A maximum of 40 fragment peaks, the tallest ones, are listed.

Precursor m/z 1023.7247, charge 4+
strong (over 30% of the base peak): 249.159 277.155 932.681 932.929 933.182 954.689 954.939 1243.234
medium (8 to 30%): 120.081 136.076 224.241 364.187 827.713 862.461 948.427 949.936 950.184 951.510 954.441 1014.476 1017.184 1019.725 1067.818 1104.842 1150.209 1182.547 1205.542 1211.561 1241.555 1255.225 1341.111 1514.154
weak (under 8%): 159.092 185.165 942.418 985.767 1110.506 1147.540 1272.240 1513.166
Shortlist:
* LYSPSSQQYQDISIAYGEHLMQEHMYEPAGLMFAR isolated at M+1 - weak
Neutral mass: 4090.870 Da (M+1 peak)
Fragment assignments: [(120.081, "imm(F)"), (136.076, "imm(Y)"), (249.159, "a2"), (277.155, "b2"), (364.187, "b3"), (827.713, "y21+++"), (862.461, "y8"), (932.681, "y32++++"), (932.929, "y32++++ M+1"), (933.182, "y32++++ M+2"), (954.441, "y33++++"), (954.689, "y33++++ M+1"), (954.939, "y33++++ M+2"), (1182.547, "b10"), (1205.542, "y20++"), (1243.234, "y32+++"), (1272.240, "y33+++"), (1341.111, "y23++")]

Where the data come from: Species of origin: Homo sapiens. The sample: material: cells; strain: 143B.TK- and its rho0 derivative (mixed); method: SILAC labelling, Q Exactive; silac mix: rho0 cells versus parental 143B.TK- cells. Digest: trypsin. Fragment ions were generated by HCD.